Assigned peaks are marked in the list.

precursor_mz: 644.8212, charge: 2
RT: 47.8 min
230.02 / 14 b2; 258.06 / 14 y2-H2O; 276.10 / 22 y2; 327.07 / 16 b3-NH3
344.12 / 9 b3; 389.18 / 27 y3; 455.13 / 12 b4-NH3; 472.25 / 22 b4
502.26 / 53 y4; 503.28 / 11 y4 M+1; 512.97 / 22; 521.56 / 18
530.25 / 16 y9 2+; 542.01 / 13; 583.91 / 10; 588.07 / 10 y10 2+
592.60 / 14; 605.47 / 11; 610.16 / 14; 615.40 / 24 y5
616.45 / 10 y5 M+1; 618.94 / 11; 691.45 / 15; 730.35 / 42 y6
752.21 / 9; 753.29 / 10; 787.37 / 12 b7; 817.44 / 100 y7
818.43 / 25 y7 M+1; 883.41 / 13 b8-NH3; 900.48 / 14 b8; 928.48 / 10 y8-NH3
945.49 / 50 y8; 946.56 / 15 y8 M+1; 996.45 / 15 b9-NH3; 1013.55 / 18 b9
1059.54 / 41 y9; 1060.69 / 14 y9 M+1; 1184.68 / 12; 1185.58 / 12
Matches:
* NDNQSDILIEK [99%]
PTMs: none; Calculated monoisotopic mass: 1287.6307 Da; Explained intensity: 79%; Bonds covered: 9 of 10; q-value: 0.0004; Source protein: Serine protease, subtilase family active site (mhp287, Q601B5); Order taken from the database: E10-K11

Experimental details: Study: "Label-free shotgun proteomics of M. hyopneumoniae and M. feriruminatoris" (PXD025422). The study's record names Mesomycoplasma hyopneumoniae 232 and Mycoplasma feriruminatoris. The sample: strain: 232; material: cells; medium: Hayflick medium without glucose with 0.5% sodium pyruvate; time: 48 h growth. Proteins were cut into peptides with trypsin. The spectra come from LTQ Orbitrap Velos, and fragmentation was by CID. Fragments were measured at unit resolution, so match them within 0.5 m/z.